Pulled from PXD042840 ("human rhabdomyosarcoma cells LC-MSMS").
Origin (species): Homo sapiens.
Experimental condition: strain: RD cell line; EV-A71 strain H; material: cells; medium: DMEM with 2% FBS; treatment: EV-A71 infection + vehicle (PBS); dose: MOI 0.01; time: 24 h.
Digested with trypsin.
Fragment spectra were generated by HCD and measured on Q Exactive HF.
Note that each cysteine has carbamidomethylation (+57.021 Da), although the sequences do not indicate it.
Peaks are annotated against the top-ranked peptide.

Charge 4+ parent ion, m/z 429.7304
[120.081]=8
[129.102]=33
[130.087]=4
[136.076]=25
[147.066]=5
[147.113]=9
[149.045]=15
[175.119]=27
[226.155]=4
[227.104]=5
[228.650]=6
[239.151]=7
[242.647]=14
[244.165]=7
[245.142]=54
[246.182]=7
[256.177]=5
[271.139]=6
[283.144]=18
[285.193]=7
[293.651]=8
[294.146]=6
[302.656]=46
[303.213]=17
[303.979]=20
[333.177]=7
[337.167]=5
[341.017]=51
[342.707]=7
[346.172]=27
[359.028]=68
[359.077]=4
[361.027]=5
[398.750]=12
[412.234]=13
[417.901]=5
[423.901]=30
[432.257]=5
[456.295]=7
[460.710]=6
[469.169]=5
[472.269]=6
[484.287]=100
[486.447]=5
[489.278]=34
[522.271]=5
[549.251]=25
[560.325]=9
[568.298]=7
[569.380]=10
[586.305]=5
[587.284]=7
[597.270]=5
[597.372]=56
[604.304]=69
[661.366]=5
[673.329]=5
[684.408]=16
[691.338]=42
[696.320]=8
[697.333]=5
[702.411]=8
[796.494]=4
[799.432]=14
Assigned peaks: 147.11 -> y1 +K | 246.18 -> y2 +V | 796.49 -> y7 | 398.75 -> y7^2 | 560.33 -> y10^2 +PPE | 469.17 -> b4 | 597.27 -> b5 +K | 460.71 -> b8^2 +PPE | 129.10 -> y1-H2O | 130.09 -> y1-NH3
Top candidate: HN(+0.98)SEKPPEPVKPEVK, probability 55%
Observed mass: 1714.892 Da